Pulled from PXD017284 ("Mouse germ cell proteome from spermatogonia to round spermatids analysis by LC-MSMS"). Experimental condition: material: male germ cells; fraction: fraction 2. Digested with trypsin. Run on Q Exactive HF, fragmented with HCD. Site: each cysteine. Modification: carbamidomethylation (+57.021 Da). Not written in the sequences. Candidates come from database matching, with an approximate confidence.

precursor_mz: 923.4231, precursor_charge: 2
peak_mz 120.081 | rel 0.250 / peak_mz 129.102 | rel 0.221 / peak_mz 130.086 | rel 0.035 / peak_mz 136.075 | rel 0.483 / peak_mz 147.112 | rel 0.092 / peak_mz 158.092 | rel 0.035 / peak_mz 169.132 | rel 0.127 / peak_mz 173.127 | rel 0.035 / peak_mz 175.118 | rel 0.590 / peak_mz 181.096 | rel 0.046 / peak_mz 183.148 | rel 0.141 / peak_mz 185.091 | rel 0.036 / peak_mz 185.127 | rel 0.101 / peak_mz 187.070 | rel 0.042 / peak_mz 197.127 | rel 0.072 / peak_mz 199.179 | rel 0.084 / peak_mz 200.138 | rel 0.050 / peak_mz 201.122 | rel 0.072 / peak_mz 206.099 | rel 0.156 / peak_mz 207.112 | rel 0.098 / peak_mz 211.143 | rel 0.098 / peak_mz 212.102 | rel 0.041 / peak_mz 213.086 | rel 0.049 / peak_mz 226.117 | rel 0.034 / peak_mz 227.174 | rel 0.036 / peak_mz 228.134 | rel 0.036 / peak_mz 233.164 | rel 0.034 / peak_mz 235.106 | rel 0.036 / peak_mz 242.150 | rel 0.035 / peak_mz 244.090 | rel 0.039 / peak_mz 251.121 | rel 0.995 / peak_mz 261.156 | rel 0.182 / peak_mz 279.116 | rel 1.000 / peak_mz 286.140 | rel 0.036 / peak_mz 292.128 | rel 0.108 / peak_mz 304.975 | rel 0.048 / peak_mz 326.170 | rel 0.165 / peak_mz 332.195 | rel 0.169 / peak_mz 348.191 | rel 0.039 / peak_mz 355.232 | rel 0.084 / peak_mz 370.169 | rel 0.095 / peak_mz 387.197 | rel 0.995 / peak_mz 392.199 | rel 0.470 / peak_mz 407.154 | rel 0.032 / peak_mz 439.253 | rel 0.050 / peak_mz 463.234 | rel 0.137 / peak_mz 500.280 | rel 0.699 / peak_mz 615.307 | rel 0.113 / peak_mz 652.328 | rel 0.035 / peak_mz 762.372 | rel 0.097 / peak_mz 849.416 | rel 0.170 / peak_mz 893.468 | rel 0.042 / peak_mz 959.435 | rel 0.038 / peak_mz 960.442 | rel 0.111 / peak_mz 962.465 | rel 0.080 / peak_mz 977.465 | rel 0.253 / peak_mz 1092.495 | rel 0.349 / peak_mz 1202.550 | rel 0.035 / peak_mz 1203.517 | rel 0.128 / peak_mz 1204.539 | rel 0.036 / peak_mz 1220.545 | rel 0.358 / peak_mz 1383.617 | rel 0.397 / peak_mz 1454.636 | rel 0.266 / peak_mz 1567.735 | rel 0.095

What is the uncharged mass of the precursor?
Taking the proton mass 1.00728 off the m/z and then multiplying by 2 gives 1844.832 Da.

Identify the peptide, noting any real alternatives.
MFLAYQDQSFDIPDR
Assignment confidence: 0.99

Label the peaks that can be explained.
120.081	immonium F
136.075	immonium Y
158.092	y1-NH3
175.118	y1
183.148	int. IP-CO
185.091	int. PD-CO
185.127	int. LA
207.112	int. AY-CO
211.143	int. IP
213.086	int. PD
233.164	int. FL-CO
235.106	int. AY
244.090	int. QD
251.121	a2
261.156	int. FL
279.116	b2
292.128	int. YQ
326.170	int. DIP
332.195	int. FLA
348.191	int. LAY
370.169	y3-NH3
387.197	y3
392.199	b3
407.154	int. YQD
463.234	b4
500.280	y4
615.307	y5
762.372	y6
849.416	y7
960.442	y8-NH3
977.465	y8
1092.495	y9
1202.550	y10-H2O
1203.517	y10-NH3
1220.545	y10
1383.617	y11
1454.636	y12
1567.735	y13

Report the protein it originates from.
Lysosomal-trafficking regulator (Lyst, P97412), residues 3243 to 3257 (other genes whose proteins hold it: 1).